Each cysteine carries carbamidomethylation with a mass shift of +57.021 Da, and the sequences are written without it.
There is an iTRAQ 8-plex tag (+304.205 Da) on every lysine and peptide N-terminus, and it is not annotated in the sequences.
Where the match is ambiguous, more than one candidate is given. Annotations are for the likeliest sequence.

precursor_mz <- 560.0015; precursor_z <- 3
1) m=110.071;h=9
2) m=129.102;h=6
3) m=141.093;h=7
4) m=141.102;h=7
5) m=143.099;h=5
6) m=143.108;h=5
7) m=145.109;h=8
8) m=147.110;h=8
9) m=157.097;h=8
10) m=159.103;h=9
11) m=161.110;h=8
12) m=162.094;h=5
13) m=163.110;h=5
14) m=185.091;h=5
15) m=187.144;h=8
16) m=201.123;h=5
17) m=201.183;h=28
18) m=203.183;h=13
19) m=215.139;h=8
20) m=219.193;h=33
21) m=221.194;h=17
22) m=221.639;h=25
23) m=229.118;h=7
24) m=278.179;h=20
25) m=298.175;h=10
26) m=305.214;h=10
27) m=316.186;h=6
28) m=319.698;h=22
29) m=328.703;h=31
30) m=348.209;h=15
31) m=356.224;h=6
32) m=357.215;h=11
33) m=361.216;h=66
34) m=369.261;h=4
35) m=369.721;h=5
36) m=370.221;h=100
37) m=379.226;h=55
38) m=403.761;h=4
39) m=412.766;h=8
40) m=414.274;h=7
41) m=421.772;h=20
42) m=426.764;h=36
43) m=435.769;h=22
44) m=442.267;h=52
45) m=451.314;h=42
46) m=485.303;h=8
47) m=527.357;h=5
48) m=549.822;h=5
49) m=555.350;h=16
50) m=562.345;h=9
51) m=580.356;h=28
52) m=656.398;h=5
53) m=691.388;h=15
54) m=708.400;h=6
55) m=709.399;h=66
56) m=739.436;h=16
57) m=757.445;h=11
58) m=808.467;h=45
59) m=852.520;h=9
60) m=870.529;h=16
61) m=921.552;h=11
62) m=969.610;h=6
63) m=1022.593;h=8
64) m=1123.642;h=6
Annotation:
110.071	imm. H
187.144	int. IT-CO
201.123	int. VE-CO
215.139	int. IT
221.639	b1++
229.118	int. VE
278.179	b2++
298.175	int. ITT-H2O
305.214	cleaved tag
316.186	int. ITT
319.698	b3-H2O++
328.703	b3++
370.221	b4-H2O++
379.226	b4++
414.274	a1
426.764	b5-H2O++
435.769	b5++
442.267	b1
451.314	y1
485.303	b6++
527.357	a2
549.822	b7++
555.350	b2
562.345	y2-H2O
580.356	y2
656.398	b3
691.388	y3-H2O
709.399	y3
739.436	b4-H2O
757.445	b4
808.467	y4
852.520	b5-H2O
870.529	b5
921.552	y5
1022.593	y6
1123.642	y7
Sequence: HITTLVEEK
Assignment confidence: 0.99
Mods: only the fixed ones
Elemental formula: C61[13C]14H128N18[15N]2O22
Theoretical neutral mass: 1676.9922 Da
Mass error: -5.7 ppm
Bonds covered: 8 of 8

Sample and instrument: The material is from Phaeodactylum tricornutum. Sample conditions: material: cells; fraction: fraction 4. The experiment used LTQ Orbitrap Velos as its mass spectrometer.